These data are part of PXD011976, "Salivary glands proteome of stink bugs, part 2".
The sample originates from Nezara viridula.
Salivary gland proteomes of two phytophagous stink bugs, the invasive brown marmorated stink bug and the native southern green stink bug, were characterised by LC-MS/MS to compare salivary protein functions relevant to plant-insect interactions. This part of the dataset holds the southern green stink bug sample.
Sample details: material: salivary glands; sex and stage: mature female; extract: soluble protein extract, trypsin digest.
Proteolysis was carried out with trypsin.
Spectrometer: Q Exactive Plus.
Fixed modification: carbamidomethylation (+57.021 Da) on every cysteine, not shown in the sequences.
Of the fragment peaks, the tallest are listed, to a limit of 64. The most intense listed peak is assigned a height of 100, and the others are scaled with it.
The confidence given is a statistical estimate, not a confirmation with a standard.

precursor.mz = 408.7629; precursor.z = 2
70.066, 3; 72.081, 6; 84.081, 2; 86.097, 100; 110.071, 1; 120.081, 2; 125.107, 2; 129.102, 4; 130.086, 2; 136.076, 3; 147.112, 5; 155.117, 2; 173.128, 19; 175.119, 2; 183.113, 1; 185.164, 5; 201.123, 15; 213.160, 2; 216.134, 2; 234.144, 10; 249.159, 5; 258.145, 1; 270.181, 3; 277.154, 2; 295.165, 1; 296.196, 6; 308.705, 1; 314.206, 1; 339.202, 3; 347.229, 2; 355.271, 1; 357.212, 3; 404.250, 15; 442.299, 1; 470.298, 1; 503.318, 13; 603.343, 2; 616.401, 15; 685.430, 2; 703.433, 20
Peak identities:
| m/z | ion |
|---|---|
| 147.112 | y1 +K |
| 234.144 | y2 +S |
| 347.229 | y3 +L |
| 404.250 | y4 +G |
| 503.318 | y5 +V |
| 616.401 | y6 +L |
| 308.705 | y6 2+ |
| 703.433 | y7 +S |
| 201.123 | b2 +LS |
| 314.206 | b3 +L |
| 470.298 | b5 +VG |
| 129.102 | y1-H2O |
| 130.086 | y1-NH3 |
| 216.134 | y2-H2O |
| 685.430 | y7-H2O |
| 183.113 | b2-H2O |
| 296.196 | b3-H2O |
| 173.128 | a2 |
| 442.299 | a5 |
| 185.164 | internal LV-CO |
| 213.160 | internal LV |
| 258.145 | internal GLS |
| 270.181 | internal LVG |
| 357.212 | internal SLVG |
| 72.081 | Imm-V |
| 84.081 | Imm-K-NH3 |
| 86.097 | Imm-L/I |
Plausible peptides: {"LSLVGLSK": "confident"}
PTMs: none
Elemental formula: C37H69N9O11
Intensity explained: 89%
Backbone bonds with an ion: 7 of 7
Species: Nezara viridula